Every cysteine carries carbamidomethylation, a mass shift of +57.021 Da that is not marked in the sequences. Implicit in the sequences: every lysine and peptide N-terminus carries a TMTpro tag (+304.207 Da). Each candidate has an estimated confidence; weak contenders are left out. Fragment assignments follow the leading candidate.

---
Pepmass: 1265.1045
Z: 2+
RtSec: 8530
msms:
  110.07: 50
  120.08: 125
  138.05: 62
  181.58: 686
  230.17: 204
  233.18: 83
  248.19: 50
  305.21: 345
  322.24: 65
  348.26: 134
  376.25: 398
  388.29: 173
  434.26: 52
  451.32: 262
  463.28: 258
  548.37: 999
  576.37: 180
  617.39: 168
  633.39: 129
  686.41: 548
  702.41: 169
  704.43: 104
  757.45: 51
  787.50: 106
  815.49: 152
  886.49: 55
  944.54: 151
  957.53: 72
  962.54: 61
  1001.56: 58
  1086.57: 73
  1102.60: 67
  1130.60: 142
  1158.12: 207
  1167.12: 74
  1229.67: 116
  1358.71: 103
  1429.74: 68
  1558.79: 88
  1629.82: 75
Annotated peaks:
451.32  y_1
548.37  y_2
376.25  b_1
463.28  b_2
576.37  b_3
633.39  b_4
617.39  y_3-H3PO4
704.43  y_4-H3PO4
702.41  b_5-H3PO4
815.49  b_6-H3PO4
944.54  b_7-H3PO4
1001.56  b_8-H3PO4
1130.60  b_9-H3PO4
1229.67  b_10-H3PO4
1358.71  b_11-H3PO4
1429.74  b_12-H3PO4
1558.79  b_13-H3PO4
1629.82  b_14-H3PO4
348.26  a_1
305.21  tag ion
Possible sequences:
#1 ASLGS(+79.97)LEGEVEAEASS(+79.97)PK (0.98)
PTMs: phosphorylation on S5 and phosphorylation on S16
Monoisotopic mass: 2528.1945 Da
Backbone bonds with an ion: 6 of 17
Protein match: AHNAK nucleoprotein (Ahnak, E9Q616)
Location: 5521-5538
Precursor neutral mass: 2528.194 Da
Order not shown by the fragments: S5-S16

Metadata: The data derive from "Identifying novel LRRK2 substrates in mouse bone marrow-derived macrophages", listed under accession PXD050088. Derived from Mus musculus. Recorded for this sample: material: bone marrow-derived macrophages. Protease for the digest: trypsin. Acquisition details: instrument Orbitrap Eclipse, fragmentation HCD.